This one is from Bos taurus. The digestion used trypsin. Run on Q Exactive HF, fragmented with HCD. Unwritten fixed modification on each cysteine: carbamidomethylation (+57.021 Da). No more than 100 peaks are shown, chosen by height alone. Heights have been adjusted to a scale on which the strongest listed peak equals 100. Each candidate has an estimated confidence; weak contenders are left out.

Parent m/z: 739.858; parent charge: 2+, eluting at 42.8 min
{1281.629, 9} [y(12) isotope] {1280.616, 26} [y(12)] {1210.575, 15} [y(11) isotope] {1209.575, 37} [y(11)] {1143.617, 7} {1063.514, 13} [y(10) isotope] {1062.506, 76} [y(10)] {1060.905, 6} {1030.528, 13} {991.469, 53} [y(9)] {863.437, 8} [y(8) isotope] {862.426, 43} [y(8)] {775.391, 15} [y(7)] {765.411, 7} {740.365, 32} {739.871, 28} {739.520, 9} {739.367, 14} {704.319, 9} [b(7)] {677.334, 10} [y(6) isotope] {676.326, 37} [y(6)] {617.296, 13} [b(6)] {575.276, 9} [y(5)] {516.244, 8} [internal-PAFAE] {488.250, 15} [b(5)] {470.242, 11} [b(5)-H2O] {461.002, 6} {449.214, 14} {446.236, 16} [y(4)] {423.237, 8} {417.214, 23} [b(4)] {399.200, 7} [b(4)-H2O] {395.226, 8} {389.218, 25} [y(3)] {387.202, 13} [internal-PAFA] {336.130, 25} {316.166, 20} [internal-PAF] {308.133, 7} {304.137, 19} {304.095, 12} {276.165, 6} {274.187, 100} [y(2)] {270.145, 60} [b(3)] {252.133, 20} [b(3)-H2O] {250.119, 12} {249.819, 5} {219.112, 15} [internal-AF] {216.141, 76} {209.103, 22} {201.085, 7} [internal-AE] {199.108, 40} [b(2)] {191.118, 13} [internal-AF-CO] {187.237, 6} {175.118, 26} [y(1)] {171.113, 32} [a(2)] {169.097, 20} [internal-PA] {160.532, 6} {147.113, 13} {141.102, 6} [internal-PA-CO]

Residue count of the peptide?
14 residues in total.

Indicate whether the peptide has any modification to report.
Modifications to report: none.

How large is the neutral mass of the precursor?
1477.701 Da. Working: subtract the proton mass 1.00728 from the m/z, then multiply by 2.

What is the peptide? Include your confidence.
#1 TPAFAESVTEGDVR [0.99]